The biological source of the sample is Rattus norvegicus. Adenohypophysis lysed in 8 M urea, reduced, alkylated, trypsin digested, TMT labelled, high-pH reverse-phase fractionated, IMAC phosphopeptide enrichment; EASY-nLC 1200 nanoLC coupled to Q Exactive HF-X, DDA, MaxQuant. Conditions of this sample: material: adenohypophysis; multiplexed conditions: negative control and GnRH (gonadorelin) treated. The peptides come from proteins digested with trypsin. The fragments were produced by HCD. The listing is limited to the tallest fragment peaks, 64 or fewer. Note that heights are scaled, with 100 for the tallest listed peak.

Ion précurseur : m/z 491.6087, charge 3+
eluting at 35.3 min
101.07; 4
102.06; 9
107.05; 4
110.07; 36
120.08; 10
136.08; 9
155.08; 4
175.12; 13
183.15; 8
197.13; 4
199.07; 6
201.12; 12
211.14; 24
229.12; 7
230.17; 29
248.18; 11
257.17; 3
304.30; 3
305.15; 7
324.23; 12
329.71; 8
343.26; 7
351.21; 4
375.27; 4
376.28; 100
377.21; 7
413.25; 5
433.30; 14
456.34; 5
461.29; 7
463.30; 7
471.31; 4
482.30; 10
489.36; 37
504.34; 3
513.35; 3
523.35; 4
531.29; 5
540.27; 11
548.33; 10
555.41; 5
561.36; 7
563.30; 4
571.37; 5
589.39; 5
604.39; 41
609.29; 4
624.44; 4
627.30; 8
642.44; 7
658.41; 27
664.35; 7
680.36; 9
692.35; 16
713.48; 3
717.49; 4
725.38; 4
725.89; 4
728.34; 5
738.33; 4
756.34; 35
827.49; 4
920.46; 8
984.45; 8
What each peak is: y1 +K[TMT6plex] at 376.28 | y2 +I at 489.36 | y3 +D at 604.39 | b1 +[TMT6plex]-M[Oxidation] at 377.21 | b2 +Y at 540.27 | b3 +S at 627.30 | b4 +E at 756.34 | b6 +ID at 984.45 | b3-CH4SO at 563.30 | b3-H2O at 609.29 | b4-CH4SO at 692.35 | b4-H2O at 738.33 | b6-CH4SO at 920.46 | a4 at 728.34 | imm(E) at 102.06 | imm(Y) at 136.08 | tag ion at 230.17
Leading candidate: [TMT6plex]-M[Oxidation]YSEIDIK[TMT6plex]
ID confidence: 0.99
Share of listed intensity explained: 48%; Backbone bonds with an ion: 7 of 7; Protein: 116 kDa U5 small nuclear ribonucleoprotein component (Eftud2, F1LM66); Neutral mass: 1471.804 Da; Residues whose order the peaks leave open: none